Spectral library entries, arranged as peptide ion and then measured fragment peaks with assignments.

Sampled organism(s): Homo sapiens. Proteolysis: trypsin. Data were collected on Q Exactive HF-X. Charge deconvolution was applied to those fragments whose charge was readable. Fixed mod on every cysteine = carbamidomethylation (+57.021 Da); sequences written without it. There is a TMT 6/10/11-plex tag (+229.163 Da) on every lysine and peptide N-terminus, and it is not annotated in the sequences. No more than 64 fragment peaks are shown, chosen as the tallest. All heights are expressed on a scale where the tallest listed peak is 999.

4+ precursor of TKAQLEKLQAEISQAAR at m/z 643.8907
101.071 (32) imm(Q)
110.072 (46)
112.087 (22) imm(R-NH3)
120.081 (41)
136.076 (95)
158.093 (53) y(1)-NH3
173.150 (31)
175.119 (201) y(1)
186.153 (22)
216.099 (26)
229.130 (23) y(2)-NH3
230.171 (335) whole tag
248.181 (33)
376.277 (40)
473.292 (38)
532.285 (62) y(5)
628.343 (59) y(6)-NH3
660.482 (37) a(2)
688.477 (34) b(2)
731.520 (25) a(3)
759.515 (31) b(3)
774.412 (42) y(7)
845.451 (97) y(8)
859.577 (44) a(4)
887.573 (88) b(4)
973.508 (65) y(9)
1000.659 (30) b(5)
1086.591 (60) y(10)
1129.151 (56)
1129.701 (77) b(6)
1132.160 (114)
1146.728 (32)
1171.749 (29)
1330.838 (33)
1332.840 (34)
1416.930 (21)
1442.918 (54)
1458.966 (27) a(7)
1486.960 (81) b(7)
1570.976 (26)
1572.048 (36) a(8)
1572.892 (24) y(12)
1573.992 (30)
1600.045 (49) b(8)
1686.983 (26)
1700.106 (33) a(9)
1728.103 (155) b(9)
1772.060 (36)
1775.051 (26)
1799.139 (78) b(10)
1885.074 (21) y(15)
1900.188 (51) a(11)
1928.184 (163) b(11)
2041.267 (55) b(12)
2111.293 (46)
2128.298 (55) b(13)
2188.258 (23)
2243.335 (24)
2246.286 (37)
2343.386 (46)
2399.405 (120)
2416.424 (790)
2555.527 (89)
2573.549 (999)
Confidence: 99%

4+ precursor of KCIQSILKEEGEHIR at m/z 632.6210
101.071 (74) imm(Q)
102.055 (93) imm(E)
110.072 (680) imm(H)
120.081 (186)
133.043 (47) imm(C(cam))
136.076 (162)
155.126 (73)
156.124 (64)
157.133 (37)
158.093 (37) y(1)-NH3
158.136 (55)
166.062 (35)
173.150 (77)
175.120 (357) y(1)
175.157 (39)
176.160 (52)
186.154 (36)
187.145 (43)
188.160 (49)
197.129 (36)
201.124 (36)
215.140 (38)
230.171 (999) whole tag
248.182 (214)
251.151 (39)
288.204 (38) y(2)
294.219 (37) b(1) 2+
313.244 (39)
376.277 (233)
425.263 (99) y(3)
448.317 (49)
495.809 (40)
559.435 (49) a(1)
611.329 (55) y(5)
618.114 (48)
628.622 (39)
628.867 (88)
640.392 (37)
719.465 (63) a(2)
747.461 (136) b(2)
748.097 (34)
771.446 (33)
781.448 (41)
785.449 (39)
832.551 (165) a(3)
835.476 (41)
860.542 (54) b(3)
870.499 (39)
960.608 (35) a(4)
988.605 (70) b(4)
1075.636 (156) b(5)
1110.124 (58)
1189.722 (39)
1943.047 (49)
1975.174 (44)
2077.223 (53)
2104.216 (203)
2213.286 (82)
2214.207 (154)
2220.225 (34)
2355.339 (155)
2371.352 (295)
2373.340 (997)
2512.417 (67)
Confidence: 99%

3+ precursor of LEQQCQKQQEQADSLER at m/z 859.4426
101.071 (17) imm(Q)
112.087 (28) imm(R-NH3)
116.071 (17)
138.055 (24)
158.093 (27) y(1)-NH3
173.150 (32)
175.119 (303) y(1)
176.160 (21)
186.153 (17)
188.160 (23)
230.171 (359) whole tag
240.098 (23)
269.125 (33)
287.136 (36) y(2)-NH3
304.162 (23) y(2)
315.260 (73) a(1)
343.255 (107) b(1)
417.247 (19) y(3)
444.303 (34) a(2)
472.298 (113) b(2)
504.279 (387) y(4)
600.357 (64) b(3)
619.306 (28) y(5)
690.344 (37) y(6)
728.416 (54) b(4)
818.403 (55) y(7)
888.441 (25) b(5)
947.445 (40) y(8)
1016.506 (28) b(6)
1033.533 (21)
1075.505 (41) y(9)
1185.534 (24)
1203.567 (40) y(10)
1345.768 (49) a(7)
1373.765 (103) b(7)
1473.829 (40) a(8)
1501.824 (75) b(8)
1560.823 (48) y(11)
1601.885 (30) a(9)
1629.882 (80) b(9)
1688.882 (18) y(12)
1730.933 (27) a(10)
1758.926 (91) b(10)
1848.909 (30) y(13)
1858.991 (18) a(11)
1886.986 (55) b(11)
1915.920 (18)
1958.024 (28) b(12)
1959.944 (17) y(14)-NH3
1976.971 (21) y(14)
2056.027 (38) b(13)-NH3
2073.049 (152) b(13)
2087.007 (26) y(15)-H2O
2105.031 (36) y(15)
2142.063 (33) b(14)-H2O
2160.082 (39) b(14)
2216.055 (22) y(16)-H2O
2234.073 (55) y(16)
2347.156 (51)
2385.155 (34)
2402.177 (196)
2419.196 (538)
2558.297 (180)
2576.320 (999) precursor
Confidence: 99%

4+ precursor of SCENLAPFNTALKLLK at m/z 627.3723
101.071 (39)
102.055 (83) imm(E)
110.072 (252)
120.081 (193) imm(F)
136.076 (235)
159.092 (63)
169.134 (34)
173.129 (69)
175.119 (103)
183.150 (47)
197.129 (39)
201.124 (34)
214.071 (46)
216.098 (33) int(NT)
217.134 (235) int(PF-CO)
226.083 (57)
230.171 (549) whole tag
245.129 (96) int(PF)
248.182 (82)
287.199 (33)
359.172 (85) int(PFN)
376.277 (281) y(1)
393.235 (30)
442.209 (43)
460.222 (31) int(PFNT)
477.234 (236) b(2)
489.361 (128) y(2)
561.360 (48)
578.281 (55) a(3)
579.314 (42)
602.445 (118) y(3)
606.277 (304) b(3)
612.384 (182)
632.400 (35)
633.399 (68)
657.288 (47)
675.299 (96)
692.326 (121) a(4)
692.398 (76)
702.311 (33) b(4)-H2O
720.320 (999) b(4)
749.444 (41)
805.410 (128) a(5)
833.405 (431) b(5)
855.463 (79)
904.442 (205) b(6)
959.704 (166) y(4)
1001.602 (48)
1018.527 (61)
1072.789 (215) y(5)
1114.687 (32)
1143.827 (209) y(6)
1244.874 (167) y(7)
1341.899 (97) y(8)-NH3
1358.918 (302) y(8)
1445.913 (53)
1447.920 (93)
1488.966 (45) y(9)-NH3
1505.987 (184) y(9)
1586.019 (90) y(10)-NH3
1603.040 (610) y(10)
1674.078 (35) y(11)
1680.894 (34)
1881.598 (52)
Confidence: 99%

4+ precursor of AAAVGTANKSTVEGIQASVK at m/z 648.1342
101.071 (143) imm(Q)
102.055 (61) imm(E)
110.072 (196)
120.081 (338)
136.076 (88)
143.118 (95) int(AV-CO)
155.082 (55)
159.113 (56)
171.113 (47) int(AV)
175.120 (171)
183.077 (43)
200.104 (48) int(QA)
230.171 (769) whole tag
248.182 (48)
286.138 (43) int(VEG)
301.208 (100) b(1)
313.245 (46)
326.699 (62)
330.271 (63)
362.218 (46)
372.246 (63) b(2)
376.277 (885) y(1)
386.261 (59)
417.178 (44)
443.283 (253) b(3)
472.309 (43) int(NK)
475.346 (308) y(2)
515.331 (87)
529.319 (52)
542.352 (236) b(4)
562.378 (612) y(3)
599.374 (165) b(5)
605.371 (60)
633.415 (460) y(4)
652.391 (109)
682.411 (152) b(6)-H2O
700.421 (101) b(6)
723.429 (130)
725.453 (50)
744.448 (114) y(5)-NH3
753.447 (94) b(7)-H2O
761.474 (169) y(5)
852.472 (67)
1214.767 (74) a(9)
1224.750 (122) b(9)-H2O
1242.761 (387) b(9)
1295.639 (61)
1295.760 (182)
1311.781 (66) b(10)-H2O
1329.793 (179) b(10)
1376.806 (63)
1386.816 (71)
1402.846 (153) a(11)
1412.831 (181) b(11)-H2O
1430.842 (394) b(11)
1501.916 (127) a(12)
1511.896 (52) b(12)-H2O
1529.912 (196) b(12)
1630.959 (60) a(13)
1658.954 (439) b(13)
1697.963 (88) b(14)-H2O
1715.975 (999) b(14)
1801.063 (116) y(13)-H2O
1829.059 (123) b(15)
Confidence: 99%

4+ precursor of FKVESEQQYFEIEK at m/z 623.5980
101.071 (93) imm(Q)
102.055 (64) imm(E)
110.071 (88)
113.060 (663)
117.091 (136)
120.081 (362) imm(F)
133.086 (999)
136.076 (411) imm(Y)
139.076 (52)
157.086 (183)
161.118 (32)
175.097 (164)
175.119 (38)
177.113 (305)
195.113 (31)
197.129 (32)
201.113 (88)
213.994 (108)
215.140 (26)
219.123 (45)
230.171 (279) whole tag
240.098 (47)
248.182 (62)
277.119 (63) int(FE)
283.145 (46)
376.276 (312) y(1)
487.308 (61) y(2)-H2O
505.319 (405) y(2)
580.387 (31)
618.404 (212) y(3)
691.456 (37)
729.435 (37) y(4)-H2O
747.447 (135) y(4)
833.567 (44) b(3)
894.517 (98) y(5)
962.610 (219) b(4)
999.650 (46)
1025.665 (88)
1031.632 (67) b(5)-H2O
1049.643 (156) b(5)
1091.678 (44)
1136.733 (80)
1150.690 (148) a(6)
1160.676 (28) b(6)-H2O
1162.748 (126)
1178.684 (465) b(6)
1188.765 (26)
1195.711 (146)
1274.821 (110)
1278.748 (133) a(7)
1306.744 (562) b(7)
1323.771 (228)
1389.787 (32)
1406.807 (240) a(8)
1417.783 (39) b(8)-NH3
1434.803 (605) b(8)
1510.972 (28)
1552.849 (86)
1569.873 (53) a(9)
1597.869 (72) b(9)
1766.135 (44)
1806.129 (33)
1851.181 (31)
1869.040 (54)
Confidence: 99%